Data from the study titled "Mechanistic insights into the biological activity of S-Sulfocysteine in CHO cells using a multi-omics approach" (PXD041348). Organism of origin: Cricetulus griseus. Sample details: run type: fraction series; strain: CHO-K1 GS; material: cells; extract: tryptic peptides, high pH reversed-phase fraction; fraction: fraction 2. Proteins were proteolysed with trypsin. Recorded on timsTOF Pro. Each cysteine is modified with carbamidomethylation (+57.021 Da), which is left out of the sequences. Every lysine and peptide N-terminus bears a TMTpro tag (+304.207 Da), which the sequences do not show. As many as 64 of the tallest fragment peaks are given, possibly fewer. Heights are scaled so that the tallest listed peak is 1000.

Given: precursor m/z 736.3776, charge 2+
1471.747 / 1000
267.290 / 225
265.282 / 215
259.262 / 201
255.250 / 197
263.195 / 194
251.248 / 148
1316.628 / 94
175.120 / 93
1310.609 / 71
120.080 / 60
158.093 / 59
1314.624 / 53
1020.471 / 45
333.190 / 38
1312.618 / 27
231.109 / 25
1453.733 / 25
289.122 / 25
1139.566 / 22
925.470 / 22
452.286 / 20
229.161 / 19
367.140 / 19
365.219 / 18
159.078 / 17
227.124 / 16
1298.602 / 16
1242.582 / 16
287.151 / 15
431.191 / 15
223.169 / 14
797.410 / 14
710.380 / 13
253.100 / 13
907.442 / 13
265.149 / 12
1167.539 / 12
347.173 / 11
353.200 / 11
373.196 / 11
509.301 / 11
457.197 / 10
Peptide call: FGGSGSQVDSAR - fairly confident
Modifications: only the fixed ones; Molecular formula: C55[13C]7H99N17[15N]2O22; Calculated mass: 1470.7388 Da; Precursor mass error: +1.3 ppm; Intensity explained: 45%; Cleavages seen: 7 of 11; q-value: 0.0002; Precursor neutral mass: 1470.741 Da
Peak labels: 175.120: y1 | 333.190: y3 | 1020.471: y11 | 452.286: b1 | 509.301: b2 | 710.380: b5 | 797.410: b6 | 925.470: b7 | 1139.566: b9 | 158.093: y1-NH3 | 431.191: y4-NH3 | 1471.747: parent | 120.080: immonium F